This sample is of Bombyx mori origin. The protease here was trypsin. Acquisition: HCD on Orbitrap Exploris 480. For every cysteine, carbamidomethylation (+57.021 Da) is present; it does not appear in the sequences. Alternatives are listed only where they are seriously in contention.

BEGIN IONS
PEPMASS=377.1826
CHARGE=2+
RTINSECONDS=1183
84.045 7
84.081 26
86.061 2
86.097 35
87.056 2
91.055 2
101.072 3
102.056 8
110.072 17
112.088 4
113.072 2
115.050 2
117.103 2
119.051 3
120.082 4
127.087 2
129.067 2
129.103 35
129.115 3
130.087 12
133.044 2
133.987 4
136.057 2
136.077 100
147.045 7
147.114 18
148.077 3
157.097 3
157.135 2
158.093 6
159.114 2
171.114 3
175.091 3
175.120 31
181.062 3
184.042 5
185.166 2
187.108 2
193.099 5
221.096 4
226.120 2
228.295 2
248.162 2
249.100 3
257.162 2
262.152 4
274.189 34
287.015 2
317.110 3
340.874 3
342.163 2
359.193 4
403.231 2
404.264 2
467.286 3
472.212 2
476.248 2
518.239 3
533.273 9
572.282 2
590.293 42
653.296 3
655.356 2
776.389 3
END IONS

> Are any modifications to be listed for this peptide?
No modifications to list.

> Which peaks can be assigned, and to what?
[(175.120, "y1+"), (274.189, "y2+"), (476.248, "y4+"), (533.273, "y5+"), (590.293, "y6+"), (221.096, "b2+"), (158.093, "y1-NH3+"), (257.162, "y2-NH3+"), (572.282, "y6-H2O+"), (193.099, "a2+"), (87.056, "internal-GG-CO"), (115.050, "internal-GG"), (317.110, "internal-GGSD"), (112.088, "immonium R-NH3"), (129.115, "immonium R"), (136.077, "immonium Y")]

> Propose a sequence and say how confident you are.
YGGSDVR
ID confidence: 0.98

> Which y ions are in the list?
y1, y2, y4, y5 and y6.